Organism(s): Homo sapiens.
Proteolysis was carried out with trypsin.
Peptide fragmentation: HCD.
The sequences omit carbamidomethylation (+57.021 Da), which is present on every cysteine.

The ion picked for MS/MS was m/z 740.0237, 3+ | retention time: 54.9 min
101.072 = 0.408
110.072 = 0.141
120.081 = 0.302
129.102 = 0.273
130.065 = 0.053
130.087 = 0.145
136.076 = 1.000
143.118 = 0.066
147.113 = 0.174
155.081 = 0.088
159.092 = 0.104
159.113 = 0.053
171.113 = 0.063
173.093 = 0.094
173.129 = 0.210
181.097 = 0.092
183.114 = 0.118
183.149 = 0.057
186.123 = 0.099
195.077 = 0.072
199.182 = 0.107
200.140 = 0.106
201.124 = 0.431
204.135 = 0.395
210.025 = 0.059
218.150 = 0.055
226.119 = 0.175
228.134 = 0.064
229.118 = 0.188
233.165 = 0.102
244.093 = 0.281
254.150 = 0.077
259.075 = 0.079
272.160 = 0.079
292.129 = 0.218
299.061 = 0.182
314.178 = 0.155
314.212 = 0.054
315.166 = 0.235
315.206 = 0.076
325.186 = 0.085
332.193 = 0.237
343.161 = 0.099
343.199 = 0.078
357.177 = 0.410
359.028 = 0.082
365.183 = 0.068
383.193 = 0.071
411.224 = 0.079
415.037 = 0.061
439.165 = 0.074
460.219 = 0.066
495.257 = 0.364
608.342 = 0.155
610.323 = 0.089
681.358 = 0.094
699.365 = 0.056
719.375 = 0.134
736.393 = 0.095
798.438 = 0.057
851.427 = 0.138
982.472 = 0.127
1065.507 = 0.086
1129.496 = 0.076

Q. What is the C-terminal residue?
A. That is lysine (K).

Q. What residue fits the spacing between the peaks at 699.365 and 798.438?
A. Taking the difference yields 99.073, in agreement with valine (V), residue mass 99.068.

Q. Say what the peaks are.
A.
* 147.113 = y1
* 204.135 = y2
* 332.193 = y3
* 495.257 = y4
* 608.342 = y5
* 736.393 = y6
* 851.427 = y7
* 982.472 = y8
* 1129.496 = y9
* 229.118 = b2
* 357.177 = b3
* 699.365 = b7
* 798.438 = b8
* 129.102 = y1-H2O
* 130.087 = y1-NH3
* 186.123 = y2-H2O
* 315.166 = y3-NH3
* 719.375 = y6-NH3
* 1065.507 = y9-CH4SO
* 610.323 = b6-H2O
* 681.358 = b7-H2O
* 201.124 = a2
* 143.118 = internal-VA-CO
* 155.081 = internal-AT-H2O
* 171.113 = internal-VA
* 173.093 = internal-AT
* 200.140 = internal-QV-CO
* 228.134 = internal-QV
* 244.093 = internal-DQ
* 254.150 = internal-VAT-H2O
* 272.160 = internal-VAT
* 292.129 = internal-YQ
* 343.161 = internal-DQV
* 343.199 = internal-VATA
* 439.165 = internal-YQM(ox)
* 101.072 = imm(Q)
* 136.076 = imm(Y)

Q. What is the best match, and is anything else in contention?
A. LDQVATAVYQM(ox)MDQLYQGK
ID confidence: confident

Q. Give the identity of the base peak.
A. m/z 136.076 represents imm(Y), namely the immonium ion of tyrosine.

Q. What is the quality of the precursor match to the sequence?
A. Expected m/z 740.0221; deviation +2.1 ppm.

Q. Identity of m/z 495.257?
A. That's y4 at m/z 495.257, in other words the last 4 residues (YQGK), charge 1+.

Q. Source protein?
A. Izumo sperm-egg fusion protein 4 (IZUMO4, Q1ZYL8), residues 77 to 95.